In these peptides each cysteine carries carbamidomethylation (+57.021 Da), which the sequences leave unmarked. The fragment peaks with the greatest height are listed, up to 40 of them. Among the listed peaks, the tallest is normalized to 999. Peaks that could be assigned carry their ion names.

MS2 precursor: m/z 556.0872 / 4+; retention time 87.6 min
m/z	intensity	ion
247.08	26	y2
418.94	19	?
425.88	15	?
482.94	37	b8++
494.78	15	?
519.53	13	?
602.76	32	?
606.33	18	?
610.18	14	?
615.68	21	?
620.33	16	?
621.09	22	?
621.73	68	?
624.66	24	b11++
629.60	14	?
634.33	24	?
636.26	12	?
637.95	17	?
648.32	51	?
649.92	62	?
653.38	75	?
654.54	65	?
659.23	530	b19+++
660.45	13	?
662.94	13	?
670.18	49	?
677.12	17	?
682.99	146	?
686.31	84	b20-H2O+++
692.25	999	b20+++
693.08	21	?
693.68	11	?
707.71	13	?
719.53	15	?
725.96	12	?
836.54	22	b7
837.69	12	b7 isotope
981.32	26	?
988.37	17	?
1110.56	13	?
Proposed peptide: LRIVLLQKPADKSSAAIGLVE - 90%
PTMs: none | Calculated mass: 2220.3206 Da | Matched intensity: 65% | Bonds covered: 5 of 20 | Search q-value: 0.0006 | Taxon: Schizosaccharomyces pombe | Precursor neutral mass: 2220.320 Da | Order taken from the database: L1-Q7, P9-D11, K12-L19

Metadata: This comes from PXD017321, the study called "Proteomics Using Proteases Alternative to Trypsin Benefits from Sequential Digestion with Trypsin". Origin (species): Schizosaccharomyces pombe OY26. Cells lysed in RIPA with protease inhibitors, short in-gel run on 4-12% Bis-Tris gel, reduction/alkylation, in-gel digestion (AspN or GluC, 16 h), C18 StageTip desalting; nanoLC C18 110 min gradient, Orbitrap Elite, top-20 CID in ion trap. Experimental condition: strain: oy26; material: whole cell lysate; extract: in-gel digest with GluC. The protease here was Glu-C. Instrument: LTQ Orbitrap Elite (fragmentation by CID). Fragment m/z values are accurate only to about 0.5.